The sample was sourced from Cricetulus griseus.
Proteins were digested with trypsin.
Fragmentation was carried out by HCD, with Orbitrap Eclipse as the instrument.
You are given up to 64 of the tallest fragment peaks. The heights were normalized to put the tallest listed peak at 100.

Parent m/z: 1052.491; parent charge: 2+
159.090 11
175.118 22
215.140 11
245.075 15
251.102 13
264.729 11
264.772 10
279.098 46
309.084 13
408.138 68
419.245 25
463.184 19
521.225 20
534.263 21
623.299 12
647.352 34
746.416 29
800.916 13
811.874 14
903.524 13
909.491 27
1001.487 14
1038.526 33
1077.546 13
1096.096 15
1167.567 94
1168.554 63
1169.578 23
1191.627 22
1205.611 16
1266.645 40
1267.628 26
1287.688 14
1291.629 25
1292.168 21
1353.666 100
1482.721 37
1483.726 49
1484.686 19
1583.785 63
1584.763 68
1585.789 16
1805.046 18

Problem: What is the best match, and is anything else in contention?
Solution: {"YDELTESVEEYVLDMLR": 0.99}

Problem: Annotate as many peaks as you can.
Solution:
mz,ion
175.118,y1
419.245,y3
534.263,y4
647.352,y5
746.416,y6
909.491,y7
1038.526,y8
1167.567,y9
1266.645,y10
1353.666,y11
1482.721,y12
1583.785,y13
279.098,b2
408.138,b3
521.225,b4
251.102,a2
215.140,int LT
245.075,int DE
1483.726,y12 13C

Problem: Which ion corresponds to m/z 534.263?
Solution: The ion observed at m/z 534.263 is y4. It represents the last 4 residues (DMLR), charge 1+.

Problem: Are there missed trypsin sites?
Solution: None.

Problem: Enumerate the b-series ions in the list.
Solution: b2, b3 and b4.

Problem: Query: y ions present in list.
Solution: y1, y3, y4, y5, y6, y7, y8, y9, y10, y11, y12 and y13.